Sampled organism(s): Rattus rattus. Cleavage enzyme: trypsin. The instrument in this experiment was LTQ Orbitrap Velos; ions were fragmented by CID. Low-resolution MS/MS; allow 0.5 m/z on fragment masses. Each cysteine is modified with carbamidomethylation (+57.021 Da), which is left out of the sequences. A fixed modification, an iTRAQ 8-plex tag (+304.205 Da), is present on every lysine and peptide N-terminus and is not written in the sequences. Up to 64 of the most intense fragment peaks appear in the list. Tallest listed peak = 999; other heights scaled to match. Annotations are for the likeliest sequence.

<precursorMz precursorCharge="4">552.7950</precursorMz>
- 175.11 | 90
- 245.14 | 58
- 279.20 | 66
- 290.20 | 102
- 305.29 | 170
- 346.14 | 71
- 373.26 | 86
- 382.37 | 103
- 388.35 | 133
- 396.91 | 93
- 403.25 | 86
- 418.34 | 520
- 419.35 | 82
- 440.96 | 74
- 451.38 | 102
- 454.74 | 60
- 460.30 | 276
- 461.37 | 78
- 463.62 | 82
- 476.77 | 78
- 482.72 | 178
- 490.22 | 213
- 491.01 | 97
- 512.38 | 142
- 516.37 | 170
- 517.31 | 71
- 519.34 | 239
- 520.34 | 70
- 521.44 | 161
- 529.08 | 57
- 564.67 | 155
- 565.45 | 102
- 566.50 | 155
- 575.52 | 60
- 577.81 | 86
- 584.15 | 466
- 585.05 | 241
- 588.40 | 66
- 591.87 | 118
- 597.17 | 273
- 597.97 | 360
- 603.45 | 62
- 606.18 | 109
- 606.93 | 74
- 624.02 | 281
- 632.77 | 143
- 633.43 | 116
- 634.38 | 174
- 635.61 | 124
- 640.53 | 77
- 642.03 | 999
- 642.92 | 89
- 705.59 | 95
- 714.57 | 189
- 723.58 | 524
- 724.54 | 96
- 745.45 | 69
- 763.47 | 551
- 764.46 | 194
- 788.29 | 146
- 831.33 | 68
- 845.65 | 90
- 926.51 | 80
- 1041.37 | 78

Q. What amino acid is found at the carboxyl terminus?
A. It is arginine (R).

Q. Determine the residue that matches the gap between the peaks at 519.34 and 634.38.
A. The two peaks differ by 115.04; this matches aspartate (D), residue mass 115.03.

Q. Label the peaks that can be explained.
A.
y1: 175.11
y2: 290.20
y3: 403.25
y4: 460.30
y8^2+: 584.15
y9^2+: 642.03
y10^2+: 723.58
y12^2+: 845.65
y13^3+: 597.97
b1: 418.34
b2: 519.34
b3: 634.38
b4: 763.47
b5: 926.51
b9^2+: 831.33
y8-18^2+: 575.52
y10-18^2+: 714.57
b4-18: 745.45
b1 iso1: 419.35
y4 iso1: 461.37
b2 iso1: 520.34
b4 iso1: 764.46

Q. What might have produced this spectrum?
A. LTDEYDSTKSGLDR
Probability correct: 0.99
Not ruled out: none

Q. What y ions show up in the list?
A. y1, y2, y3, y4, y8, y9, y10, y12 and y13.